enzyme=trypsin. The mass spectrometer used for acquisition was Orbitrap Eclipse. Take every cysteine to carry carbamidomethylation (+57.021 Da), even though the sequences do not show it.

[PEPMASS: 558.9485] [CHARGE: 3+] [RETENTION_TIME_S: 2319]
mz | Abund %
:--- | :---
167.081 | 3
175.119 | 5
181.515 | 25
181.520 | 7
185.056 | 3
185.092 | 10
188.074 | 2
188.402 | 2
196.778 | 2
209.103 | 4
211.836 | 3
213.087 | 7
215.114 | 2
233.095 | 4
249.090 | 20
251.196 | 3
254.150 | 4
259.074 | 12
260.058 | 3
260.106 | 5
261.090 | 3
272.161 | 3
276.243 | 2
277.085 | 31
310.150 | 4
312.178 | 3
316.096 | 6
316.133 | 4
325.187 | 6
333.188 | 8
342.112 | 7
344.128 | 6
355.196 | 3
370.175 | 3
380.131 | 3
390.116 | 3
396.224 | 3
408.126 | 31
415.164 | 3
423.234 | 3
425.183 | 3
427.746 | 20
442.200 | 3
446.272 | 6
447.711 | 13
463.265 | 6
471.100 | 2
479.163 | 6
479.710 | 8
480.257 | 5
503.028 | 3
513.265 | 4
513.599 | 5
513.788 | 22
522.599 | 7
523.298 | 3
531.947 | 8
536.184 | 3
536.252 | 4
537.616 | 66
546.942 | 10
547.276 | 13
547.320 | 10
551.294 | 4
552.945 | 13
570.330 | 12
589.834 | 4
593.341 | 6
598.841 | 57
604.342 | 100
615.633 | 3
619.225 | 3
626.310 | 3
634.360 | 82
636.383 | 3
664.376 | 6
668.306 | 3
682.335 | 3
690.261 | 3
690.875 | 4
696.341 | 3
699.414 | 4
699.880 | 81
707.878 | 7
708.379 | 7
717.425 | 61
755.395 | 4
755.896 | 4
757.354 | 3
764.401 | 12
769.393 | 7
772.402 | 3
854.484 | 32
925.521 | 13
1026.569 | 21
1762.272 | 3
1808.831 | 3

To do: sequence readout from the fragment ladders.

With m/z 558.9485 and charge 3+, the precursor has a neutral mass of 1673.824 Da.

y series, C-terminal residue first, counted from water plus a proton (19.018):
y1 175.119: +156.101 = R
y3 333.188: +158.069 = a gap that may be A + S, or G + T (this step gives no order)
y4 446.272: +113.084 = L/I
y5 547.320: +101.048 = T
y6 604.342: +57.022 = G
y7 717.425: +113.083 = L/I
y8 854.484: +137.059 = H
y9 925.521: +71.037 = A
y10 1026.569: +101.048 = T
How far from the last y ion to MH+? 648.26 = an unread stretch

b series, read from the N-terminus, starting from a proton (1.007):
b2 277.085: +276.078 = a gap that may be E + M(+15.99) (this step gives no order)
b3 408.126: +131.041 = M
b4 479.163: +71.037 = A
b5 536.184: +57.021 = G

Between the cleavages of b 536.184 and y 1026.569, by the precursor mass: 113.09 = L/I

Result: <276.078>MAGLTAHLGTL<158.069>R, incomplete where a mass is shown. Each L may be isoleucine.

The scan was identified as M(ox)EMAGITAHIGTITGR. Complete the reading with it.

276.078 = M(ox)E (calculated 276.078)
158.069 = TG (calculated 158.069)
The whole peptide comes to 1673.823 Da, against 1673.824 measured.

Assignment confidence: 99%
Annotated peaks: 175.119 -> y1, 209.103 -> internal AH, 213.087 -> b2-CH4SO, 215.114 -> y2-NH3, 233.095 -> internal EM-CO, 249.090 -> a2, 254.150 -> internal GIT-H2O, 259.074 -> b2-H2O, 260.106 -> internal MAG, 261.090 -> internal EM, 272.161 -> internal GIT, 277.085 -> b2, 310.150 -> internal TAH, 333.188 -> y3, 344.128 -> b3-CH4SO, 380.131 -> a3, 390.116 -> b3-H2O, 408.126 -> b3, 415.164 -> b4-CH4SO, 423.234 -> internal ITAH, 427.746 -> y8(2+), 446.272 -> y4, 463.265 -> y9(2+), 479.163 -> b4, 479.710 -> b9(2+), 513.788 -> y10(2+), 536.184 -> b5, 536.252 -> b10(2+), 537.616 -> precursor-CH4SO(3+), 547.320 -> y5, 552.945 -> precursor-H2O(3+), 570.330 -> y11(2+), 589.834 -> y12-H2O(2+), 598.841 -> y12(2+), 604.342 -> y6, 634.360 -> y13(2+), 690.875 -> y14-H2O(2+), 699.414 -> y7-H2O, 699.880 -> y14(2+), 717.425 -> y7, 755.395 -> y15-H2O(2+), 755.896 -> y15-H2O(2+) M+1, 757.354 -> b8-CH4SO, 764.401 -> y15(2+), 854.484 -> y8, 925.521 -> y9, 1026.569 -> y10